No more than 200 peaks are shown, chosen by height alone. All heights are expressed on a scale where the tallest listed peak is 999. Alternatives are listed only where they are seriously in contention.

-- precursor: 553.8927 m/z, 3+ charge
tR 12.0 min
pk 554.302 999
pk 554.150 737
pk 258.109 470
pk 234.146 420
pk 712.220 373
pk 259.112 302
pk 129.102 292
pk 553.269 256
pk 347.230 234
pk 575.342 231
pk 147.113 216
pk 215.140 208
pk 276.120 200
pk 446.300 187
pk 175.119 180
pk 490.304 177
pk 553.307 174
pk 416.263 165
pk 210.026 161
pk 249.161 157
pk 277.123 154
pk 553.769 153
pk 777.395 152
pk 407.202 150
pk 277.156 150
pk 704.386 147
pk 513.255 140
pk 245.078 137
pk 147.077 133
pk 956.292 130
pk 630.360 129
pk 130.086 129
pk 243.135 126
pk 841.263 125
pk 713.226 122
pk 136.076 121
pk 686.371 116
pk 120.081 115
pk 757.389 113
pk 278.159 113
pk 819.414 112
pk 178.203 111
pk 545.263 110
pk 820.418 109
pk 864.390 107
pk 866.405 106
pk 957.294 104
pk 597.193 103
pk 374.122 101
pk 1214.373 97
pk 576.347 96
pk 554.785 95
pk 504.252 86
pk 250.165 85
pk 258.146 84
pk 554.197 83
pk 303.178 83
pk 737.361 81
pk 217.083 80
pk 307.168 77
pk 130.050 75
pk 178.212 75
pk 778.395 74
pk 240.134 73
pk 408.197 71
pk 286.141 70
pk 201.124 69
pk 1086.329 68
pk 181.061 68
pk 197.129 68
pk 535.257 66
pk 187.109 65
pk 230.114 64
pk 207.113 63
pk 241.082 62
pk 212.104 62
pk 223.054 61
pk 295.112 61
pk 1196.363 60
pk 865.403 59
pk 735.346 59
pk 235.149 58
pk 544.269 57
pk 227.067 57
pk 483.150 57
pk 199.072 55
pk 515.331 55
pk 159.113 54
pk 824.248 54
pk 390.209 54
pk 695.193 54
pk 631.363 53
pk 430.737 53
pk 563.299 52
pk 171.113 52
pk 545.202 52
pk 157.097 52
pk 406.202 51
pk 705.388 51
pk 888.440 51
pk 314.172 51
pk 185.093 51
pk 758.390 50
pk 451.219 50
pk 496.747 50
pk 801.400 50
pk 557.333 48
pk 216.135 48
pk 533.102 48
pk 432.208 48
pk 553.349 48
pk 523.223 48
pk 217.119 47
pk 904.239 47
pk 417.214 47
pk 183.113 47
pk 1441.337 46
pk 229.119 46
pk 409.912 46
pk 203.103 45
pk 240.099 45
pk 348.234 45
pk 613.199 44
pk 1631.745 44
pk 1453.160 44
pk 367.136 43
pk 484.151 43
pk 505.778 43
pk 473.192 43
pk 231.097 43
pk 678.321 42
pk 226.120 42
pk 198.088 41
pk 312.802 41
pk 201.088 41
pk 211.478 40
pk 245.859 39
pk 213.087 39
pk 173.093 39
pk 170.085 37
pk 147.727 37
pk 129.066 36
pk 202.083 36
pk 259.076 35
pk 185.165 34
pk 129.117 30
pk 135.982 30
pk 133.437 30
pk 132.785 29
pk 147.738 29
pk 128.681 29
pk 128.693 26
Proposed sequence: NDHDDDEDEEVISK
Match probability: 99%
Modified residues: none
Chemical formula: C65H98N18O33
Calculated mass: 1658.6544 Da
Mass error: +1.1 ppm
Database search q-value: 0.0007
Protein's organism: Homo sapiens
Observed mass: 1658.656 Da
Matched peaks:
y2: 234.15
b6: 712.22
y1-H2O: 129.10
y3: 347.23
y5: 575.34
y1: 147.11
y4-NH3^2: 215.14
y4: 446.30
y6: 704.39
b8: 956.29
y1-NH3: 130.09
b7: 841.26
b6 13C: 713.23
y6-H2O: 686.37
y7: 819.41
y7 13C: 820.42
b8 13C: 957.29
b5: 597.19
internal EDE: 374.12
b10: 1214.37
y5 13C: 576.35
b10-H2O: 1196.36
y2 13C: 235.15
internal DHDD: 483.15
b6-NH3: 695.19
y6 13C: 705.39
y7-H2O: 801.40
y5-H2O: 557.33
y2-H2O: 216.14
y2-NH3: 217.12
y3 13C: 348.23
b3: 367.14
internal DEEV: 473.19
a2: 202.08

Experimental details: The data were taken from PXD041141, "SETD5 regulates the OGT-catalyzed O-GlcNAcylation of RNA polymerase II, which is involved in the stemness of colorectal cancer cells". Species of origin: Homo sapiens. Experimental condition: material: cells; genotype: overexpression of Flag-tagged SETD5 and OGT; treatment: Thiamet-G (OGA inhibitor); extract: anti-FLAG immunoprecipitation, SETD5 gel band in-gel tryptic digest. Digested with trypsin. Setup: Orbitrap Fusion Lumos, HCD.